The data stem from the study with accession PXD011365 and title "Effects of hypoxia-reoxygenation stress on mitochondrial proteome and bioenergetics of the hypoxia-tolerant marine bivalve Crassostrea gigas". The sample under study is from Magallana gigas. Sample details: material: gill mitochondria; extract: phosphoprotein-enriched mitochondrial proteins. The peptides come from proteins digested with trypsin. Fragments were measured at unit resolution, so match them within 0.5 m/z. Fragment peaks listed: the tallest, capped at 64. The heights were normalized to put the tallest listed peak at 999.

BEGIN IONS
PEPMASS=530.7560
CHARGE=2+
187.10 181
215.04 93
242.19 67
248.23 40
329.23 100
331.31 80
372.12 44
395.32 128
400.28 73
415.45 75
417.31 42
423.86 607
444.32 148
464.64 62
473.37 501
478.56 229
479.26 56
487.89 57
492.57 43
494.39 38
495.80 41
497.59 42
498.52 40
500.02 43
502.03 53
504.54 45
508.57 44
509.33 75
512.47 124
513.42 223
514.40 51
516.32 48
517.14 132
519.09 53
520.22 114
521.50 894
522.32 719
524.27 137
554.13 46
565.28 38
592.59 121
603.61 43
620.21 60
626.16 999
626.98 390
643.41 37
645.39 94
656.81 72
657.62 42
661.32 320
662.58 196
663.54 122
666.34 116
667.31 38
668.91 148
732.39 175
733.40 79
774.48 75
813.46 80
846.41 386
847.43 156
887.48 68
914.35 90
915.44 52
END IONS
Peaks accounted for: 248.23 = y2 +TK | 395.32 = y3 +F | 524.27 = y4 +E | 661.32 = y5 +H | 331.31 = y5²⁺ | 732.39 = y6 +A | 846.41 = y7 +N | 423.86 = y7²⁺ | 473.37 = y8²⁺ +V | 215.04 = b2 +DV | 329.23 = b3 +N | 400.28 = b4 +A | 666.34 = b6 +HE | 813.46 = b7 +F | 914.35 = b8 +T | 643.41 = y5-H2O | 520.22 = b5-NH3 | 187.10 = a2 | 521.50 = prec-H2O²⁺ | 667.31 = b6 13C | 733.40 = y6 13C | 847.43 = y7 13C | 915.44 = b8 13C
Sequences that fit: {"DVNAHEFTK": "99%"}
Share of listed intensity explained: 47%; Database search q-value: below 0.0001; Observed mass: 1059.497 Da; Order not fixed by the main ion series: none